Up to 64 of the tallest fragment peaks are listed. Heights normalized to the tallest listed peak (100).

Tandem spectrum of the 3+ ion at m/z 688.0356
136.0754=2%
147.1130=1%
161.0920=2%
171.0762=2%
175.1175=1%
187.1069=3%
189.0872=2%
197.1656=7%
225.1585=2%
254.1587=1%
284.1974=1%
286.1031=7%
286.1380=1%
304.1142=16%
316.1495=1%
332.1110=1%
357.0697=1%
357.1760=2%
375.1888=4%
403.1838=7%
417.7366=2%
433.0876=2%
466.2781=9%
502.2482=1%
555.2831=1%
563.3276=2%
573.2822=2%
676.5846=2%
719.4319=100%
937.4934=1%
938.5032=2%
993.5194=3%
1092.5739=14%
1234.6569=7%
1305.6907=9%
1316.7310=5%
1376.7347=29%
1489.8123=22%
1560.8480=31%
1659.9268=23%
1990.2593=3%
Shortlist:
1. STDVVALAAALTDDPRPPPR (prob. 99%)
Molecular formula: C89H148N26O30 | Monoisotopic mass: 2061.0855 Da | Share of listed intensity explained: 84% | Backbone bonds with an ion: 12 of 19
Fragment matches:
136.0754=2% <?>
147.1130=1% <?>
161.0920=2% <a2>
171.0762=2% <b2-H2O>
175.1175=1% <y1>
187.1069=3% <?>
189.0872=2% <b2>
197.1656=7% <?>
225.1585=2% <?>
254.1587=1% <?>
284.1974=1% <int(VAL)>
286.1031=7% <b3-H2O>
286.1380=1% <?>
304.1142=16% <b3>
316.1495=1% <int(TDV)>
332.1110=1% <int(TDD)>
357.0697=1% <?>
357.1760=2% <?>
375.1888=4% <a4>
403.1838=7% <b4>
417.7366=2% <y7^2>
433.0876=2% <?>
466.2781=9% <y4>
502.2482=1% <b5>
555.2831=1% <b6-H2O>
563.3276=2% <?>
573.2822=2% <b6>
676.5846=2% <?>
719.4319=100% <y6>
937.4934=1% <?>
938.5032=2% <?>
993.5194=3% <?>
1092.5739=14% <?>
1234.6569=7% <y11>
1305.6907=9% <y12>
1316.7310=5% <?>
1376.7347=29% <y13>
1489.8123=22% <y14>
1560.8480=31% <y15>
1659.9268=23% <y16>
1990.2593=3% <?>

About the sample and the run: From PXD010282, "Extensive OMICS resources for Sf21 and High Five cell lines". Species in the dataset: Spodoptera frugiperda and Trichoplusia ni. The digest was prepared with trypsin. Multiply charged fragments may be listed at their singly charged m/z, since the data were charge-deconvoluted.